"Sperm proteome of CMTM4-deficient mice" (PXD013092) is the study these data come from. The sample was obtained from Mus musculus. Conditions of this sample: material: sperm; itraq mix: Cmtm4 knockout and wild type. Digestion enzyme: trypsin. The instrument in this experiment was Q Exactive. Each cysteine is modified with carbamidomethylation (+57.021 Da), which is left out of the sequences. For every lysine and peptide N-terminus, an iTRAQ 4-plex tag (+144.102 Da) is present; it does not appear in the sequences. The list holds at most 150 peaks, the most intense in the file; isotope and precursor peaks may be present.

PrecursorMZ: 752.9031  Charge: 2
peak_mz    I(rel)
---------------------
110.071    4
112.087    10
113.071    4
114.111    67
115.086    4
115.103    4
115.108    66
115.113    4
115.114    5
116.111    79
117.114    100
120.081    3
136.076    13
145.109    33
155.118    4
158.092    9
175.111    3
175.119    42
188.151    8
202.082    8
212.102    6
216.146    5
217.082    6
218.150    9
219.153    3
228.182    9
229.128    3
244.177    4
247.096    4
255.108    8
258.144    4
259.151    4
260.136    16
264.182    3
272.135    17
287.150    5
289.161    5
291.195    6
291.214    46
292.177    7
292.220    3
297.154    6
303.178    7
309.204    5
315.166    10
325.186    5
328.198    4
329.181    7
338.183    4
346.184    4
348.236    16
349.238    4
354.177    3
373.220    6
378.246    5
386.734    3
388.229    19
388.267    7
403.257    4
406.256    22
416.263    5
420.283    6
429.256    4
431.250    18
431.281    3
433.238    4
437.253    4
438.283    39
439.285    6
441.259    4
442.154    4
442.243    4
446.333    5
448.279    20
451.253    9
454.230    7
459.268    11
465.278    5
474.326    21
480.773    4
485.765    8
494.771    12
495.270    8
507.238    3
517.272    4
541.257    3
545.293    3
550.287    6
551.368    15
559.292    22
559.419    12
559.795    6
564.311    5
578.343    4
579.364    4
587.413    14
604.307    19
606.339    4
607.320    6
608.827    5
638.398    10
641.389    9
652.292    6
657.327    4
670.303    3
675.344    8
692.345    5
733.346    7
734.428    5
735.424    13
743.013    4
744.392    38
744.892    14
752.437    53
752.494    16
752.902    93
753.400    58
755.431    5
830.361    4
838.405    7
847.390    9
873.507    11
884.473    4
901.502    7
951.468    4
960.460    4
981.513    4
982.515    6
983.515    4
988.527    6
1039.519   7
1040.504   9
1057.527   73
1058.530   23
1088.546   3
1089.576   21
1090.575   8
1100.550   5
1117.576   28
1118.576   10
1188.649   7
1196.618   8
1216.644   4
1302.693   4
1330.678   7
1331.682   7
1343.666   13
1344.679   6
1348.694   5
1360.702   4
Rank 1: FRPLNESEVNR
Confidence in the match: secure, 99%
PTMs: only the fixed ones
Calculated monoisotopic mass: 1503.7916 Da
Mass error: +0.0 ppm
Matched intensity: 63%
Cleavages seen: 10 of 10
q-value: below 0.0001
From protein: Kinesin-1 heavy chain (Kif5b, Q61768)
Organism: Mus musculus
Order taken from the database: none
Peak identities: 175.12 y1+ | 289.16 y2+ | 388.23 y3+ | 517.27 y4+ | 604.31 y5+ | 733.35 y6+ | 847.39 y7+ | 960.46 y8+ | 1057.53 y9+ | 607.32 y10++ | 292.18 b1+ | 448.28 b2+ | 386.73 b5++ | 901.50 b6+ | 451.25 b6++ | 988.53 b7+ | 494.77 b7++ | 1117.58 b8+ | 559.29 b8++ | 1216.64 b9+ | 608.83 b9++ | 1330.68 b10+ | 158.09 y1-NH3+ | 272.14 y2-NH3+ | 830.36 y7-NH3+ | 1039.52 y9-H2O+ | 1040.50 y9-NH3+ | 1196.62 y10-NH3+ | 431.25 b2-NH3+ | 641.39 b4-NH3+ | 755.43 b5-NH3+ | 884.47 b6-NH3+ | 442.24 b6-H2O++ | 485.77 b7-H2O++ | 1100.55 b8-NH3+ | 550.29 b8-H2O++ | 657.33 b10-NH3++ | 264.18 a1+ | 420.28 a2+ | 873.51 a6+ | 1089.58 a8+ | 1188.65 a9+ | 1302.69 a10+ | 744.39 prec-NH3++ | 752.90 prec++ | 217.08 int ES | 325.19 int PLN | 454.23 int PLNE | 670.30 int PLNESE | 112.09 imm R-NH3 | 120.08 imm F | 145.11 cleaved tag | 114.11 tag reporter | 115.10 tag reporter | 115.11 tag reporter | 115.11 tag reporter | 115.11 tag reporter | 116.11 tag reporter | 117.11 tag reporter | 495.27 b7++ iso1 | 559.80 b8++ iso1 | 744.89 prec-NH3++ iso1 | 753.40 prec++ iso1 | 1058.53 y9+ iso1 | 1090.58 a8+ iso1 | 1118.58 b8+ iso1 | 1331.68 b10+ iso1